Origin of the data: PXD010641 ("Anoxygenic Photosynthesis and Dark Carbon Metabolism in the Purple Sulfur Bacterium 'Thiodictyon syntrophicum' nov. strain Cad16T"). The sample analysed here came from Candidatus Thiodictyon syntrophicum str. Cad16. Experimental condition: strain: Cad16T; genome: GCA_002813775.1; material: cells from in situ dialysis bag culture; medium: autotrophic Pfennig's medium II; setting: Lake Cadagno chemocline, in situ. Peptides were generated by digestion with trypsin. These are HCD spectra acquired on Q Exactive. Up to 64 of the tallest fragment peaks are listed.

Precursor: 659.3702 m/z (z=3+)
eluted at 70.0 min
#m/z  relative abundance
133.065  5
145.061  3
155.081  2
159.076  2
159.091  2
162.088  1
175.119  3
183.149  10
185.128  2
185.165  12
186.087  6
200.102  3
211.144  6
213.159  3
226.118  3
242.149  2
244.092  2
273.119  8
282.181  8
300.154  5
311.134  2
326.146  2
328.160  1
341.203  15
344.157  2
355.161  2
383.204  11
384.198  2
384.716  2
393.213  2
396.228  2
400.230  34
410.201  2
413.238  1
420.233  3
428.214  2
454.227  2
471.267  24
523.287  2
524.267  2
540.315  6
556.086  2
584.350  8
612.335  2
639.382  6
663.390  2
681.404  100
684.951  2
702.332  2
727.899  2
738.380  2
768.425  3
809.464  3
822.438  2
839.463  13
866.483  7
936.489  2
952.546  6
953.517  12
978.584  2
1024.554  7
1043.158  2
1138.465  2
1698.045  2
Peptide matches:
1) VLQAQVEALASGQPLAPGAR | 99%
PTMs: none; Elemental formula: C86H146N26O27; Calculated mass: 1975.0851 Da; Mass error: +1.9 ppm; Matched intensity: 87%; Cleavages seen: 14 of 19; Protein match: Poly(3-hydroxyalkanoate) polymerase subunit PhaE (THSYN_06905, A0A2K8UGH2); Species: Candidatus Thiodictyon; Precursor neutral mass: 1975.089 Da; Order not shown by the fragments: V1-L2, Q3-Q5, P17-A19
Peaks accounted for: 175.119: y(1), 400.230: y(4), 471.267: y(5), 584.350: y(6), 681.404: y(7), 341.203: y(7)++, 809.464: y(8), 866.483: y(9), 953.517: y(10), 1024.554: y(11), 213.159: b(2), 540.315: b(5), 639.382: b(6), 768.425: b(7), 839.463: b(8), 952.546: b(9), 383.204: y(4)-NH3, 936.489: y(10)-NH3, 523.287: b(5)-NH3, 822.438: b(8)-NH3, 185.165: a(2), 145.061: int(SG), 155.081: int(PG), 159.076: int(AS), 183.149: int(PL-CO), 185.128: int(AL), 186.087: int(GQ), 200.102: int(QA), 211.144: int(PL), 226.118: int(QP), 242.149: int(LQ), 273.119: int(SGQ), 282.181: int(PLA), 300.154: int(VEA), 328.160: int(QAQ), 344.157: int(ASGQ), 413.238: int(VEAL), 428.214: int(AQVE)